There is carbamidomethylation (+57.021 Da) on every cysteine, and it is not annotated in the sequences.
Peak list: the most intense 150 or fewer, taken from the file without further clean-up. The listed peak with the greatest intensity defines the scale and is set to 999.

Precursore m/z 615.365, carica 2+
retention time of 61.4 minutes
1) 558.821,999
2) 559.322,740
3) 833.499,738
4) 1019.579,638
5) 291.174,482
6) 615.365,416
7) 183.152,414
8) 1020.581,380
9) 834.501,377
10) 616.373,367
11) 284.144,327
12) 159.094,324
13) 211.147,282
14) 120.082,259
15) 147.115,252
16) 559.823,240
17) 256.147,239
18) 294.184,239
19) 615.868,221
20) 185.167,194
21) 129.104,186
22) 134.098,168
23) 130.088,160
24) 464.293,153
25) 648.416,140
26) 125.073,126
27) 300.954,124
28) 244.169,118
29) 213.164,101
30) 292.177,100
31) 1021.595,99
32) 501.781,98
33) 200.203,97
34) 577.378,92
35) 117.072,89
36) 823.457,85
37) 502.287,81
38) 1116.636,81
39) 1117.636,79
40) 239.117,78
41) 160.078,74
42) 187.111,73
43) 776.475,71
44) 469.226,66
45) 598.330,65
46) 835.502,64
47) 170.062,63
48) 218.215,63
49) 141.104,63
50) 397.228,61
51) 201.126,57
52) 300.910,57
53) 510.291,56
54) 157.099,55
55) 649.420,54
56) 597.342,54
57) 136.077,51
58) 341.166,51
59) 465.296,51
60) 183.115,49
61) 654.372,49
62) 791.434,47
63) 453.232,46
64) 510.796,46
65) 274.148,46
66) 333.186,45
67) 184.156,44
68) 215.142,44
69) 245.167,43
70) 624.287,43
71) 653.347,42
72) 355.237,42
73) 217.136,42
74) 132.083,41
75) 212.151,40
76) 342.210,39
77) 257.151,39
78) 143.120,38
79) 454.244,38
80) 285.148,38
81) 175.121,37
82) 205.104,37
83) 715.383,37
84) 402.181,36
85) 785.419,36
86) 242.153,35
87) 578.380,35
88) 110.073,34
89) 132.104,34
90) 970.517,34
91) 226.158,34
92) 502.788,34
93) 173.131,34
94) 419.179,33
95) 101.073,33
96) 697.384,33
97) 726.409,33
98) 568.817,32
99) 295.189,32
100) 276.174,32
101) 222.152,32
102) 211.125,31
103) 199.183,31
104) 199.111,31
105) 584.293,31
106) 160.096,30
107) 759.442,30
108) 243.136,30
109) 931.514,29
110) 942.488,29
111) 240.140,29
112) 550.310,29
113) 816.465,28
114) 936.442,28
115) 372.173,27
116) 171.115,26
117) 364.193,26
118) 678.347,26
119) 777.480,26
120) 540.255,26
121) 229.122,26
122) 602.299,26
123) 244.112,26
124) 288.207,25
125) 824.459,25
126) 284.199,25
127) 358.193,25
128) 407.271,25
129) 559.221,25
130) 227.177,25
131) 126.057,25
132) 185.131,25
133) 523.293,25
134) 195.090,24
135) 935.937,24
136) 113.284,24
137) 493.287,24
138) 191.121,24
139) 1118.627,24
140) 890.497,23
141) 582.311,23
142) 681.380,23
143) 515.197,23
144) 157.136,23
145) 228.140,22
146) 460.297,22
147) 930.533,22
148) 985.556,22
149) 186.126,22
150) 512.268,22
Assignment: LPWGQALGLFK - 99%
Mods: none
Intensity explained: 67%
Bond coverage: 10 of 10
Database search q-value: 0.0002
Protein: DNA alkylation repair protein (RAK27_10660, A0AAW9K4K0)
Neutral mass: 1228.715 Da
Order not shown by the fragments: none
Identified fragments:
mz,ion
101.073,imm(Q)
120.082,imm(F)
129.104,y1-H2O+
130.088,y1-NH3+
143.120,LG-CO internal
147.115,y1+
157.136,AL-CO internal
159.094,imm(W)
160.096,imm(W) 13C
171.115,LG internal
183.152,a2+
184.156,a2+ 13C
185.131,AL internal
211.147,b2+
212.151,b2+ 13C
242.153,ALG internal
244.112,WG internal
256.147,PW-CO internal
257.151,PW-CO internal 13C
276.174,y2-H2O+
284.144,PW internal
284.199,LGL internal
285.148,PW internal 13C
294.184,y2+
295.189,y2+ 13C
341.166,PWG internal
355.237,ALGL internal
372.173,WGQ internal
397.228,b3+
407.271,y3+
464.293,y4+
465.296,y4+ 13C
469.226,PWGQ internal
501.781,y9-NH3++
502.287,y9-NH3++ 13C
502.788,y9-NH3++ 13C2
510.291,y9++
510.796,y9++ 13C
550.310,y10-NH3++
558.821,y10++
559.322,y10++ 13C
559.823,y10++ 13C2
577.378,y5+
578.380,y5+ 13C
582.311,b5+
615.365,prec++
615.868,prec++ 13C
648.416,y6+
649.420,y6+ 13C
653.347,b6+
759.442,y7-NH3+
776.475,y7+
777.480,y7+ 13C
816.465,y8-NH3+
823.457,b8+
824.459,b8+ 13C
833.499,y8+
834.501,y8+ 13C
835.502,y8+ 13C2
1019.579,y9+
1020.581,y9+ 13C
1116.636,y10+
1117.636,y10+ 13C

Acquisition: Experimental condition: material: bacterial cells; medium: meat simulation medium; time: exponential growth phase. Proteins were proteolysed with trypsin. Acquired on Q Exactive HF-X with HCD.